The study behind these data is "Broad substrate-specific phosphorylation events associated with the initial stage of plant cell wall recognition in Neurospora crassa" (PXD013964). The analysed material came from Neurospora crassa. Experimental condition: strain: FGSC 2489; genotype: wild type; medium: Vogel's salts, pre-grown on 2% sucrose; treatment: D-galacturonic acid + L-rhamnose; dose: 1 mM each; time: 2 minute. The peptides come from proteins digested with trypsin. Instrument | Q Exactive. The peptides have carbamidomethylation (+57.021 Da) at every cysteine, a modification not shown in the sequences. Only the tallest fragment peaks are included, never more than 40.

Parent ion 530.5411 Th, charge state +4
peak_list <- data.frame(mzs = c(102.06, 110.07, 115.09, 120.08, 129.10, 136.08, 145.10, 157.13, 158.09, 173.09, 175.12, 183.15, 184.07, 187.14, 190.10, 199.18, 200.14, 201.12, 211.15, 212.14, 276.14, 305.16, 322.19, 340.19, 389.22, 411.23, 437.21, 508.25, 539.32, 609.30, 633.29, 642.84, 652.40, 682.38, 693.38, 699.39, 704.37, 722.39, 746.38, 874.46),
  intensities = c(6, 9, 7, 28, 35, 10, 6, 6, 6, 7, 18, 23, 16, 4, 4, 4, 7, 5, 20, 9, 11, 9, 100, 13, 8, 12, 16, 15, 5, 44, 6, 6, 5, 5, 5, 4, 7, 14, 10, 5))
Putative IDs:
* M[Oxidation]KLDELKPLEALLTADFR, confident
Modifications: oxidation on M1; Molecular formula: C95H159N23O29S; Theoretical neutral mass: 2118.1395 Da; Share of listed intensity explained: 76%; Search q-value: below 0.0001; Species: Neurospora crassa; Residues the ladder does not order: M1-K2, D4-E5, K7-A11
Fragment matches:
- y1+, 175.12
- y2+, 322.19
- y3+, 437.21
- y4+, 508.25
- y5+, 609.30
- y6+, 722.39
- b2+, 276.14
- b3+, 389.22
- b5+, 633.29
- b6+, 746.38
- b11++, 642.84
- b12++, 699.39
- y1-NH3+, 158.09
- y2-NH3+, 305.16
- y6-H2O+, 704.37
- b2-CH4SO+, 212.14
- b6-CH4SO+, 682.38
- int(TA-CO), 145.10
- int(TA), 173.09
- int(PL-CO), 183.15
- int(PL), 211.15
- int(PLE), 340.19
- int(PLEA), 411.23
- imm. E, 102.06
- imm. F, 120.08